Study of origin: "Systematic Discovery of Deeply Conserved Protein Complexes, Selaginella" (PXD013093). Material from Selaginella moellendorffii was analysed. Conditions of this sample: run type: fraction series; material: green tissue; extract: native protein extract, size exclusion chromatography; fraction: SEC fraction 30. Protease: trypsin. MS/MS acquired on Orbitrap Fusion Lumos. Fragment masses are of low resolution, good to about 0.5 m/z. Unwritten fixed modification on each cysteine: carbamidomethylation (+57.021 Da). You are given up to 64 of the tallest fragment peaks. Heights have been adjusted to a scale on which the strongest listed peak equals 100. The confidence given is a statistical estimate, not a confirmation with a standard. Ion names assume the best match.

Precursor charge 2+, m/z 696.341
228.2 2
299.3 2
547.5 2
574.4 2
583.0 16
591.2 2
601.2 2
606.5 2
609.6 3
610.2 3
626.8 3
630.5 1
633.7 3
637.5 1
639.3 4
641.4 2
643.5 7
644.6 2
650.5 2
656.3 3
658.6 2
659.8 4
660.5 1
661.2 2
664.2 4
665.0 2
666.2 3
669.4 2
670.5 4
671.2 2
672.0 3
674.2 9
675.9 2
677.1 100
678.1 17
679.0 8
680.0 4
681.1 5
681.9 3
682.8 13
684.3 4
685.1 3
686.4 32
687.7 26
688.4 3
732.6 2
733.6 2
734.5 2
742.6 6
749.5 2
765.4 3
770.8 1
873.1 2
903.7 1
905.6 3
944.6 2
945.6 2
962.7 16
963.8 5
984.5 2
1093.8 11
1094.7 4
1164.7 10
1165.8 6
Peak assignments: 643.5 [y6+], 742.6 [y7+ +V], 905.6 [y8+ +Y], 962.7 [y9+ +G], 1093.8 [y10+ +M], 1164.7 [y11+ +A], 583.0 [y11++], 228.2 [b2+ +NI], 299.3 [b3+ +A], 749.5 [b7+], 687.7 [precursor-H2O++], 644.6 [y6+ iso1], 963.8 [y9+ iso1], 1094.7 [y10+ iso1], 1165.8 [y11+ iso1]
Best hit: NIAMGYVSTGNHK
Match confidence: 99%
PTMs: none
Matched intensity: 29%
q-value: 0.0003
Order taken from the database: N1-I2, S8-K13